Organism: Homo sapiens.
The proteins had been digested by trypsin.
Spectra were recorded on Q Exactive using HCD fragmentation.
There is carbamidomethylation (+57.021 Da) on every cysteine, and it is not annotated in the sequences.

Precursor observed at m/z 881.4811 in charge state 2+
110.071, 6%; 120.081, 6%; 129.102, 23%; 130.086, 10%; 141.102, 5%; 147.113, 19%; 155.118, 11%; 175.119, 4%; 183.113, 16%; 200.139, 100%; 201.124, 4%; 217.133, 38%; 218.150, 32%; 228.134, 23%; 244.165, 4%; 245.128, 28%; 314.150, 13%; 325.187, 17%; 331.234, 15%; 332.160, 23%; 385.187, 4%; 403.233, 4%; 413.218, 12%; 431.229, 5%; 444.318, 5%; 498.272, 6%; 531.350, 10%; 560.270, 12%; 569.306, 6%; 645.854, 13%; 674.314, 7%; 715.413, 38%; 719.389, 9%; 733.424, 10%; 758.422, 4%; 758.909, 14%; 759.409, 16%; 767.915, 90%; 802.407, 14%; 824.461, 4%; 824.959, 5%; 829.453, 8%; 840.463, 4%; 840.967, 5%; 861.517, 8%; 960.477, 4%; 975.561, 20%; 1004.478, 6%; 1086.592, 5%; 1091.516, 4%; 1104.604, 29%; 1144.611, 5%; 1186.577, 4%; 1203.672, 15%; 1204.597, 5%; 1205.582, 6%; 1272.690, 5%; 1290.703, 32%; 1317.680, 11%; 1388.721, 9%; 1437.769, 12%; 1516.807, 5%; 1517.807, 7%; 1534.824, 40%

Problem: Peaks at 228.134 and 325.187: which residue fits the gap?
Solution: The interval measures 97.053 and matches proline (P), residue mass 97.053.

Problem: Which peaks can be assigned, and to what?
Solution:
147.11	y1 +K
218.15	y2 +A
331.23	y3 +L
444.32	y4 +L
531.35	y5 +S
733.42	y6 +W[+15.9949]
861.52	y7 +K
975.56	y8 +N
1104.60	y9 +E
1203.67	y10 +V
1290.70	y11 +S
645.85	y11²⁺
1437.77	y12 +F
719.39	y12²⁺
1534.82	y13 +P
767.92	y13²⁺
824.46	y14²⁺ +L
228.13	b2 +NL
325.19	b3 +P
129.10	y1-H2O
130.09	y1-NH3
201.12	y2-NH3
715.41	y6-H2O
1086.59	y9-H2O
1272.69	y11-H2O
1516.81	y13-H2O
1517.81	y13-NH3
758.91	y13-H2O²⁺
759.41	y13-NH3²⁺
200.14	a2
217.13	internal PF-CO
245.13	internal PF
314.15	internal PFS-H2O
332.16	internal PFS
431.23	internal PFSV
560.27	internal PFSVE
674.31	internal PFSVEN
120.08	F immonium
824.96	y14²⁺ isotope

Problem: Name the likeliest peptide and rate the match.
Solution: NLPFSVENKW[+15.9949]SLLAK (confidence 0.90)